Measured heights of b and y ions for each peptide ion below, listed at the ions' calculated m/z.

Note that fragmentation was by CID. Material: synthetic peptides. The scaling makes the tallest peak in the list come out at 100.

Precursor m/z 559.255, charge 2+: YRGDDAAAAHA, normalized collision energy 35
- 227.114 (17) [y_2]
- 298.151 (5) [y_3]
- 320.172 (2) [b_2]
- 369.188 (3) [y_4]
- 410.683 (4) [b_8(2+)]
- 440.225 (1) [y_5]
- 446.201 (1) [b_9(2+)]
- 492.220 (12) [b_4]
- 511.262 (18) [y_6]
- 514.731 (84) [b_10(2+)]
- 607.247 (22) [b_5]
- 626.289 (5) [y_7]
- 678.284 (2) [b_6]
- 749.321 (7) [b_7]
- 798.338 (4) [y_9]
- 820.358 (18) [b_8]
- 891.396 (100) [b_9]

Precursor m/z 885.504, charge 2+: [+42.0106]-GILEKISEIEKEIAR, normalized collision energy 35
- 326.207 (7) [b_3]
- 359.240 (8) [y_3]
- 429.756 (7) [y_7(2+)]
- 455.250 (16) [b_4]
- 456.755 (1) [b_8(2+)]
- 488.283 (2) [y_4]
- 537.793 (1) [y_9(2+)]
- 583.345 (2) [b_5]
- 594.335 (10) [y_10(2+)]
- 616.378 (25) [y_5]
- 641.866 (2) [b_11(2+)]
- 658.383 (26) [y_11(2+)]
- 696.429 (27) [b_6]
- 706.388 (5) [b_12(2+)]
- 722.904 (9) [y_12(2+)]
- 745.420 (21) [y_6]
- 762.930 (6) [b_13(2+)]
- 779.446 (26) [y_13(2+)]
- 798.448 (5) [b_14(2+)]
- 835.988 (7) [y_14(2+)]
- 858.504 (34) [y_7]
- 912.504 (4) [b_8]
- 987.547 (10) [y_8]
- 1025.588 (1) [b_9]
- 1074.579 (100) [y_9]
- 1154.630 (5) [b_10]
- 1187.663 (56) [y_10]
- 1315.758 (11) [y_11]
- 1411.768 (1) [b_12]
- 1444.801 (2) [y_12]
- 1524.852 (4) [b_13]

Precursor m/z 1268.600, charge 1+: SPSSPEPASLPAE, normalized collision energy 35
- 456.209 (2) [b_5]
- 585.251 (2) [b_6]
- 682.304 (7) [b_7]
- 684.356 (22) [y_7]
- 753.341 (7) [b_8]
- 840.373 (8) [b_9]
- 910.452 (18) [y_9]
- 953.457 (100) [b_10]
- 997.484 (8) [y_10]
- 1050.510 (2) [b_11]
- 1084.516 (7) [y_11]
- 1121.547 (14) [b_12]
- 1181.568 (2) [y_12]

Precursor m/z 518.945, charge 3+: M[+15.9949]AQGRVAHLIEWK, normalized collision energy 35
- 219.080 (4) [b_2]
- 288.163 (3) [y_4(2+)]
- 330.168 (3) [b_6(2+)]
- 333.192 (50) [y_2]
- 347.138 (2) [b_3]
- 365.687 (2) [b_7(2+)]
- 404.160 (1) [b_4]
- 413.235 (8) [y_6(2+)]
- 434.216 (20) [b_8(2+)]
- 448.753 (4) [y_7(2+)]
- 462.235 (6) [y_3]
- 490.758 (38) [b_9(2+)]
- 498.287 (100) [y_8(2+)]
- 547.300 (10) [b_10(2+)]
- 560.261 (1) [b_5]
- 575.319 (13) [y_4]
- 576.338 (6) [y_9(2+)]
- 604.849 (15) [y_10(2+)]
- 611.822 (91) [b_11(2+)]
- 659.329 (4) [b_6]
- 668.878 (21) [y_11(2+)]
- 688.403 (14) [y_5]
- 704.396 (12) [y_12(2+)]
- 730.366 (8) [b_7]
- 825.462 (4) [y_6]
- 867.425 (2) [b_8]

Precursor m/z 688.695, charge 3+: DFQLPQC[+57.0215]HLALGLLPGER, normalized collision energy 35
- 263.103 (2) [b_2]
- 361.183 (1) [y_3]
- 371.216 (3) [y_7(2+)]
- 391.161 (7) [b_3]
- 427.758 (3) [y_8(2+)]
- 458.236 (72) [y_4]
- 504.245 (9) [b_4]
- 570.269 (2) [b_9(2+)]
- 571.320 (28) [y_5]
- 588.348 (3) [y_11(2+)]
- 601.298 (6) [b_5]
- 605.787 (10) [b_10(2+)]
- 662.329 (45) [b_11(2+)]
- 668.364 (6) [y_12(2+)]
- 684.404 (5) [y_6]
- 729.357 (2) [b_6]
- 732.393 (1) [y_13(2+)]
- 741.425 (32) [y_7]
- 747.382 (72) [b_13(2+)]
- 780.919 (57) [y_14(2+)]
- 803.924 (100) [b_14(2+)]
- 837.461 (24) [y_15(2+)]
- 854.509 (10) [y_8]
- 889.387 (1) [b_7]
- 901.491 (10) [y_16(2+)]
- 925.547 (2) [y_9]
- 945.483 (1) [b_17(2+)]
- 1210.567 (3) [b_10]